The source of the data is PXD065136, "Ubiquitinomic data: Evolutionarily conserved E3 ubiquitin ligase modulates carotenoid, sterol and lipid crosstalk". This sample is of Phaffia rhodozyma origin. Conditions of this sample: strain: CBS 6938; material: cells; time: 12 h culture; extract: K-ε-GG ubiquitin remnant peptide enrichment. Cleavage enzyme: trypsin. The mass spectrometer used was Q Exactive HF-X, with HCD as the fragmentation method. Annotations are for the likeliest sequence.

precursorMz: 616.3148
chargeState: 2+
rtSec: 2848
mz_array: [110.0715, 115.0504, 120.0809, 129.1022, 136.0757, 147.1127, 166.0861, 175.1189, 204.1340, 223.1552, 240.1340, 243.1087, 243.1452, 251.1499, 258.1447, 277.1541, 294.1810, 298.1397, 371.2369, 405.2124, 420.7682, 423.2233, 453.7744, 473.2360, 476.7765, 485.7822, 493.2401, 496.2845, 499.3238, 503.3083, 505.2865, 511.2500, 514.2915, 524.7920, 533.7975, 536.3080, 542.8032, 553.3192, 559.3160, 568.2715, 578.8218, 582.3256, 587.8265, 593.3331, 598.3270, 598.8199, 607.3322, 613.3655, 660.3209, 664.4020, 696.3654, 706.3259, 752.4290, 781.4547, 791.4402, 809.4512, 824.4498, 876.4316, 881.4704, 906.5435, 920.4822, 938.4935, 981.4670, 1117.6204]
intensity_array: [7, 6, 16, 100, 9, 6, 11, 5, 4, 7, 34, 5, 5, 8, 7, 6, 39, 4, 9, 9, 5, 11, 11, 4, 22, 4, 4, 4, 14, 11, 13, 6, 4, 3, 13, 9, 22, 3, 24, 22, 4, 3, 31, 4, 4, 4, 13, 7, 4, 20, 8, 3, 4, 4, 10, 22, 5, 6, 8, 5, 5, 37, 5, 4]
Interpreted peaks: {"147.1127": "y1", "204.1340": "y2", "473.2360": "y5", "981.4670": "y9", "251.1499": "b2", "129.1022": "y1-H2O", "223.1552": "a2", "110.0715": "immonium H", "136.0757": "immonium Y"}
What it could be:
- HLMYTLGPDGK [very likely]
Formula: C55H86N14O16S | Precursor error: +6.8 ppm | Matched intensity: 21% | Protein match: H/ACA ribonucleoprotein complex subunit NOP10 (A0A0F7SYB5) | Protein positions: 2-12 | Order taken from the database: H1-L2, M3-L6, G7-D9